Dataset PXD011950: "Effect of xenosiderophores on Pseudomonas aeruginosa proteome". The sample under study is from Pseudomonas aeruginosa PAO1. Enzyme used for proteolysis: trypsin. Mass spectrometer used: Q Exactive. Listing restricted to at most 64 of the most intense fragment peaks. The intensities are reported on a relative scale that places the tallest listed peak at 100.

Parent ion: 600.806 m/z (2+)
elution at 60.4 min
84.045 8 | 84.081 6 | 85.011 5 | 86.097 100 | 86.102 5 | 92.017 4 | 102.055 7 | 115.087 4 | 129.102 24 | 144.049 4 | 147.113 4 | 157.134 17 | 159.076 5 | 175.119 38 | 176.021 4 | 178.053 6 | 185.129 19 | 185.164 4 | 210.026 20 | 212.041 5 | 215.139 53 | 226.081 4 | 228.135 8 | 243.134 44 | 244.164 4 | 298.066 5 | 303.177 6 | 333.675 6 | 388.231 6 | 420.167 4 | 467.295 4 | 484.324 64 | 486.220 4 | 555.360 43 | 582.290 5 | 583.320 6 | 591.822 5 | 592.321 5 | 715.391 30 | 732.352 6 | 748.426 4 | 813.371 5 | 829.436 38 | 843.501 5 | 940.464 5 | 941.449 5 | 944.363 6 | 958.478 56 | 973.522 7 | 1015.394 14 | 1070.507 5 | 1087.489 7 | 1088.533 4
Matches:
- LEENC(cam)APLVR: almost certain
Modifications: carbamidomethylation on C5; Molecular formula: C50H85N15O17S; Monoisotopic mass: 1199.5969 Da; Explained intensity: 66%; Bond coverage: 6 of 9; Residues the ladder does not order: L1-E2, P7-V9
Interpreted peaks:
y1	175.12
y4	484.32
y5	555.36
y6	715.39
y7	829.44
y8	958.48
b2	243.13
b4	486.22
y4-NH3	467.30
y8-H2O	940.46
y8-NH3	941.45
a2	215.14
Imm-E-H2O	84.05
Imm-L/I	86.10
Imm-E	102.06